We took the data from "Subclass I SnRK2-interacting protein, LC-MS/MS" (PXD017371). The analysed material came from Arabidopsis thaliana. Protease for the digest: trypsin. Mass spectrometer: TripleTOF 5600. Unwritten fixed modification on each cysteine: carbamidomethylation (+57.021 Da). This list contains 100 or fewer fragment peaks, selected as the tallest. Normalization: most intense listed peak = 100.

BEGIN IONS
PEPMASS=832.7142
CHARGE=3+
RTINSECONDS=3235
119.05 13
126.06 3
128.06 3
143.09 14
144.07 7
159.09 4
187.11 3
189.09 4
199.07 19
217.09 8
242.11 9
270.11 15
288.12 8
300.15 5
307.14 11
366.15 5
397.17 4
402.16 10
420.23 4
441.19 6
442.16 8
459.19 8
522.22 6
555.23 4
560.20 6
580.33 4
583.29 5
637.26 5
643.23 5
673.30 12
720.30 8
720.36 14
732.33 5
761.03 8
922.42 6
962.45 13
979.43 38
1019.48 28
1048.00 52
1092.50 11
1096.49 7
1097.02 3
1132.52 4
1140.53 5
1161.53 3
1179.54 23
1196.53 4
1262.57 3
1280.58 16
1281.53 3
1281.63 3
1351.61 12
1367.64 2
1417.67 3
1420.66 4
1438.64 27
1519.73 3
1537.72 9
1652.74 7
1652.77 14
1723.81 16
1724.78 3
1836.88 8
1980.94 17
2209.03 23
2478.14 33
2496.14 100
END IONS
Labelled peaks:
2496.14: parent+
1048.00: y21++
979.43: y8+
1019.48: y20++
1438.64: y13+
1179.54: y10+
2209.03: y22+
199.07: b2-H2O+
1980.94: y19+
1723.81: y16+
1280.58: y11+
270.11: b3-H2O+
1652.77: y15+
720.36: y5+
962.45: y18++
1351.61: y12+
307.14: y2+
1092.50: y9+
402.16: b4+
1537.72: y14+
1836.88: y17+
288.12: b3+
217.09: b2+
442.16: b5-NH3+
1096.49: y22-NH3++
922.42: y7+
300.15: LAD internal
583.29: y4+
643.23: b8-NH3+
1140.53: y23++
189.09: a2+
420.23: y3+
1420.66: y13-H2O+
1262.57: y11-H2O+
1161.53: y10-H2O+
1519.73: y14-H2O+
Proposed peptides: {"DTANGGGSLADVSATSIGSDHYICK": 0.99}
Elemental formula: C102H162N30O41S
Calculated mass: 2495.1234 Da
Error: -1.1 ppm
Share of listed intensity explained: 73%
Bonds covered: 21 of 24
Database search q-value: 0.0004
Observed mass: 2495.121 Da